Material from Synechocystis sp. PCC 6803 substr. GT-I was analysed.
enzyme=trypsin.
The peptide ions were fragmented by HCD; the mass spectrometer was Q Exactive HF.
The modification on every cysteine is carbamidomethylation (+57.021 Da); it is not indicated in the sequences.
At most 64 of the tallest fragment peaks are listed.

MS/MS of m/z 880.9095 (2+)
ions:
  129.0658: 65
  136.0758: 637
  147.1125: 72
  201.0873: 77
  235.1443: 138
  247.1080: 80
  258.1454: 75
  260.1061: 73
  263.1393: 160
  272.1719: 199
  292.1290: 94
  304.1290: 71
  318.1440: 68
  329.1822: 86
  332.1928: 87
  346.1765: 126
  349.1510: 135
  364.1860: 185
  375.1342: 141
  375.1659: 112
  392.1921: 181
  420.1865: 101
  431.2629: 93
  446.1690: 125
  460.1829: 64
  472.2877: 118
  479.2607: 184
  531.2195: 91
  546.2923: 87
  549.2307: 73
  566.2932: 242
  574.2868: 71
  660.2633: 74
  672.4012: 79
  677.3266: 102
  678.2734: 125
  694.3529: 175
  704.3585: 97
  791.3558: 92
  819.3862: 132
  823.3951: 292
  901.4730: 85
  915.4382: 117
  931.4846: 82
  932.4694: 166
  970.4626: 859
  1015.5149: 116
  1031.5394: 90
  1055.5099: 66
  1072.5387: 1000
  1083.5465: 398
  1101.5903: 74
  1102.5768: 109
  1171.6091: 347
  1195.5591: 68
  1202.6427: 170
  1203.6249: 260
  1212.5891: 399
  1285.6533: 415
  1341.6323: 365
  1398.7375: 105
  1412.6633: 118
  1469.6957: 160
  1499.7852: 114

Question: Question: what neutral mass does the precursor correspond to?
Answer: 1759.804 Da, from (m/z − 1.00728) × 2.

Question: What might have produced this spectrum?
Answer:
1) AGYGAEEIFEQSGFQK (confident)

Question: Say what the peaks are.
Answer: 129.0658 b_2, 136.0758 immonium Y, 147.1125 y_1, 201.0873 internal AE, 258.1454 y_2-NH3, 292.1290 b_3, 349.1510 b_4, 392.1921 a_5, 420.1865 b_5, 479.2607 y_4, 531.2195 b_6-H2O, 549.2307 b_6, 566.2932 y_5, 660.2633 b_7-H2O, 677.3266 y_6-NH3, 678.2734 b_7, 694.3529 y_6, 791.3558 b_8, 823.3951 y_7, 970.4626 y_8, 1083.5465 y_9, 1195.5591 y_10-NH3, 1212.5891 y_10, 1341.6323 y_11, 1412.6633 y_12, 1469.6957 y_13
Apparently also in the isolation window: MQDAITAVINSADVQGK, 2+, precursor 880.94. Ions: 260.1061 b_2, 332.1928 y_3, 375.1342 b_3, 431.2629 y_4, 446.1690 b_4, 546.2923 y_5, 704.3585 y_7, 931.4846 y_9, 1101.5903 y_11, 1202.6427 y_12